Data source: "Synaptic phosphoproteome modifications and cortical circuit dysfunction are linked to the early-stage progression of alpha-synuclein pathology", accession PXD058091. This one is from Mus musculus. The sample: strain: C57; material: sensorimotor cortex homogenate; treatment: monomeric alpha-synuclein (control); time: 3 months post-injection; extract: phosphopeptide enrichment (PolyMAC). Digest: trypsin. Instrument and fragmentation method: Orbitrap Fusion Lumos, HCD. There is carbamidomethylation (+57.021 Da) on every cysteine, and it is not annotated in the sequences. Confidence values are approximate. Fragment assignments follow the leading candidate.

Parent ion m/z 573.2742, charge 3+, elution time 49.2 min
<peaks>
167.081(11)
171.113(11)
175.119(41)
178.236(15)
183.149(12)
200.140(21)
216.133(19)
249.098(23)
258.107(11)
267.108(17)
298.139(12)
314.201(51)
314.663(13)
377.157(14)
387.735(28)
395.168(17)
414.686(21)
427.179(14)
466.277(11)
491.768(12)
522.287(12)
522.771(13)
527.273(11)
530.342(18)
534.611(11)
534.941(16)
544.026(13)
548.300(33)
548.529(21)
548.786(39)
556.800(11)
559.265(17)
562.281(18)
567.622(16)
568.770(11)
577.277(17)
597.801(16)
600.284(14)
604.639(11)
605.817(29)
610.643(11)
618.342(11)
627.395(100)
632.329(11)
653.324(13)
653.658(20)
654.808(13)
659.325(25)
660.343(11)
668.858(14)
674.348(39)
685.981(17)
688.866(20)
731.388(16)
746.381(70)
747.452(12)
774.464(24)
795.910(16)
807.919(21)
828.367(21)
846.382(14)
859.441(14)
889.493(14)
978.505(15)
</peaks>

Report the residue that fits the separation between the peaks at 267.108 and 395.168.
Gap 128.060: glutamine (Q), residue mass 128.059.

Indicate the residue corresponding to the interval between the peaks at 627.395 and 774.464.
Peak-to-peak difference 147.069; matches phenylalanine (F), residue mass 147.068.

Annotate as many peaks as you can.
- y1, 175.119
- y3-NH3^2+, 200.140
- b2-H2O, 249.098
- b2, 267.108
- y5^2+, 314.201
- b3-H2O, 377.157
- y6^2+, 387.735
- b3, 395.168
- y9^2+, 522.287
- y4, 530.342
- y10-H3PO4^2+, 556.800
- b5-H3PO4, 577.277
- y5, 627.395
- y11-H2O^2+, 653.324
- y6, 774.464
- b8-H3PO4, 846.382
- y7, 889.493

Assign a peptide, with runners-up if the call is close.
EHQIS[Phospho]PGDFPNLKR
Chance of being right: 99%

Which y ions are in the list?
y1, y4, y5, y6, y7 and y9.

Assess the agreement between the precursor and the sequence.
Referenced to the computed m/z of 573.2734, the error is +1.3 ppm.

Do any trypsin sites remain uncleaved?
Yes, 1; the enzyme did not cut after K13.

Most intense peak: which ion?
The peak at m/z 627.395 belongs to y5, i.e. the last 5 residues (PNLKR), charge 1+.